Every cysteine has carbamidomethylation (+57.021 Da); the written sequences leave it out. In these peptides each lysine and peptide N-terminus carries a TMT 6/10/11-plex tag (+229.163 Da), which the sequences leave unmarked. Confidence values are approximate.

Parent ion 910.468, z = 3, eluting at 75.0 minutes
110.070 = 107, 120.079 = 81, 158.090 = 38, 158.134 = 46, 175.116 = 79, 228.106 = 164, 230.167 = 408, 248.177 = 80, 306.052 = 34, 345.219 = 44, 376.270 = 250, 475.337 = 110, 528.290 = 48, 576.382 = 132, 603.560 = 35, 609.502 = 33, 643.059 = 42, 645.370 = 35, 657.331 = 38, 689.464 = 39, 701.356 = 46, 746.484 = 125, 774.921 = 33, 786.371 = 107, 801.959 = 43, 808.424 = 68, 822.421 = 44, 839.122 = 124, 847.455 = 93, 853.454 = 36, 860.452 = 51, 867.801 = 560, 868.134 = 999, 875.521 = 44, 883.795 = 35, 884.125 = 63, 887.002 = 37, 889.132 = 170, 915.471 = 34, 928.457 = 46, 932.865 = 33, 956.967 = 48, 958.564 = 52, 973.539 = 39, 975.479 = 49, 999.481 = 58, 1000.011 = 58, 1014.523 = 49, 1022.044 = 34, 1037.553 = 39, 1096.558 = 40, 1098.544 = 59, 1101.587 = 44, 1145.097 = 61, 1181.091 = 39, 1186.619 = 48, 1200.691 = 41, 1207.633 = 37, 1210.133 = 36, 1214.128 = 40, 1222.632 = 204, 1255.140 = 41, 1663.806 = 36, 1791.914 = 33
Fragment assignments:
mz,ion
120.079,imm F
230.167,tag ion
376.270,y1
475.337,y2
528.290,b3-64
576.382,y3
657.331,b4-64
689.464,y4
746.484,y5
786.371,b5-64
875.521,y6
889.132,p-64(3+)
958.564,y7-64
999.481,b7-64
1098.544,b8-64
1200.691,y9-64
Proposed sequence: M[Oxidation]SQEEVNVFRLEM[Oxidation]EGITVK
Confidence: high, 90%
Monoisotopic mass: 2728.4181 Da
Intensity explained: 30%
Cleavages seen: 6 of 18
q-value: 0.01
Protein: Probable ATP-dependent RNA helicase DDX46 (Ddx46, Q569Z5)
Position in protein: 345-363
Order not shown by the fragments: M1-M13

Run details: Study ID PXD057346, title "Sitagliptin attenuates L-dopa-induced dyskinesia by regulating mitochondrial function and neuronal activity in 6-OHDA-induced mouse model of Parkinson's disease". Organism(s): Mus musculus. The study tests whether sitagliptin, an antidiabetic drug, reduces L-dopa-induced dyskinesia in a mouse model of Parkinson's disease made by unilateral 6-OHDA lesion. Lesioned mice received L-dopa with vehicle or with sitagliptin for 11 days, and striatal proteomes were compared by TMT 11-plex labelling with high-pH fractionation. The sample: run type: fraction series; material: striatum; mixed conditions: vehicle + L-dopa and sitagliptin + L-dopa; fraction: fraction 05. Digestion protease: trypsin. Instrument = Orbitrap Exploris 240; fragmentation = HCD.